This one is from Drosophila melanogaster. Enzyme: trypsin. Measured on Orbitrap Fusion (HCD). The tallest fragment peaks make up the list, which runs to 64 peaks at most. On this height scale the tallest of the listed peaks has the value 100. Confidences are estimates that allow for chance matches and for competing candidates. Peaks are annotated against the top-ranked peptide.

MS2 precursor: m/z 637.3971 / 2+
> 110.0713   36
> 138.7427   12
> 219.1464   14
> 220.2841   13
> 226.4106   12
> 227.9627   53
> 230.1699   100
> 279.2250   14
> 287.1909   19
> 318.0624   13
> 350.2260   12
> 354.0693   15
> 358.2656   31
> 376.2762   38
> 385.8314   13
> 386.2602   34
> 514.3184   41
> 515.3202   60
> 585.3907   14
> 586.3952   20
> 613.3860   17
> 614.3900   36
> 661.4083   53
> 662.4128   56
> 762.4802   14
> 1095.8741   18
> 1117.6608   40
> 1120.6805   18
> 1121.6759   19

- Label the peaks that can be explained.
  tag ion at 230.1699 | y4 at 661.4083 | b3 at 514.3184 | y1 at 376.2762 | b2 at 386.2602 | a2 at 358.2656 | b1 at 287.1909 | b4 at 613.3860 | a4 at 585.3907

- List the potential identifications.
  * (+229.16)-GVQVPTSK(+229.16) - high